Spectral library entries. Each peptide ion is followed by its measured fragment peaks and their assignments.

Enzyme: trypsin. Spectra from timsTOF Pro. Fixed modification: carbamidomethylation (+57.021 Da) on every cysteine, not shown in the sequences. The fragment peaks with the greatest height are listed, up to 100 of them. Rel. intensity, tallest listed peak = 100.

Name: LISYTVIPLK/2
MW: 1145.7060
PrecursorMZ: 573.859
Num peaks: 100
199.18 2 a2
202.08 1
211.14 2 int IP
223.10 6
227.17 2
241.19 2
247.10 4
251.10 8 int SY
252.57 1
260.20 7 y2
265.11 2
289.12 2
296.20 5 b3-H2O
308.12 2
314.21 4 b3
316.13 1
318.18 2
324.16 1
324.22 1
326.24 2
334.14 42 int SYT-H2O
338.21 2
340.24 1
344.12 2
345.22 2
346.17 8 int ISY-H2O
346.18 3
352.15 36 int SYT
357.25 100 y3
357.26 2
360.13 1
364.18 5 int ISY
365.21 2
374.17 1
374.22 1
381.30 1
384.24 1
389.19 2
401.23 2
405.21 11
405.25 2
407.19 2
415.19 6
420.21 2
423.22 8
431.19 2
431.26 2
433.21 63
447.22 7
449.27 3 a4
451.22 24 int SYTV
461.24 2
462.16 1
463.25 2
465.23 5 int ISYT
470.33 31 y4
475.22 2
477.27 1 b4
478.30 1
496.30 1
500.29 1
501.26 1
508.81 1
510.76 2
519.28 4
519.30 5
528.28 5
530.26 2
536.30 7
542.30 2
544.28 4
546.29 13
548.26 2
548.31 1
560.30 1 b5-H2O
564.30 14
569.40 5 y5
578.31 2 b5
614.34 1
614.36 1
625.33 1
633.36 2
643.34 1
644.35 1
649.39 1
659.38 4 b6-H2O
661.35 4
669.41 1
670.45 36 y6
746.45 1
761.44 1
772.45 2 b7-H2O
773.46 2
833.51 16 y7
861.51 2
903.52 2
920.54 77 y8
930.52 2
1033.64 3
1034.63 2
Confidence: 0.99

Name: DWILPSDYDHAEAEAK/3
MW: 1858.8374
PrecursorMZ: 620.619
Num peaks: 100
251.10 27
268.12 29
274.12 44 a2
280.16 19
302.11 68 b2
339.93 34
347.19 29 y3
364.12 32
382.14 36
383.53 50
397.17 27
399.44 40
415.20 30 b3
419.23 53
436.72 54
458.99 25
473.22 37
481.32 32
499.70 51
503.52 27
508.23 47 y9-H2O 2+
510.23 16
511.25 54
523.21 78
526.21 16
537.18 32
547.26 28 y5
556.29 50
563.51 9
574.74 41 y10 2+
578.21 26
579.22 41
593.74 44
604.66 67
607.22 34
612.21 28
614.25 40
618.31 16 y6
630.75 50
631.36 26
636.28 36
638.27 40
638.31 26
641.82 34
643.25 29
644.43 30
651.67 65
658.29 59
666.78 98 y12 2+
667.29 100
670.26 28
673.33 14
684.64 9
690.26 35
698.78 16
699.26 56
714.31 31 y13-H2O 2+
715.27 30
717.42 40
723.83 45
744.32 45
755.31 45
755.36 93 y7
763.34 8
766.38 15
783.41 21
785.29 20
786.40 29
786.43 27
788.29 40
789.28 17
800.28 71
809.30 33
812.39 16
813.40 27
816.31 17
816.37 27
819.28 39
829.36 35
840.41 59
858.41 24
870.40 28 y8
885.54 26
888.36 18
923.37 23
967.44 26
987.40 9
1008.42 33
1020.38 24
1030.43 29
1034.45 16
1048.40 53
1052.60 39
1114.43 33
1142.46 38
1149.49 24
1158.45 30
1202.48 16
1235.52 38 y11
1335.59 14
Confidence: 0.99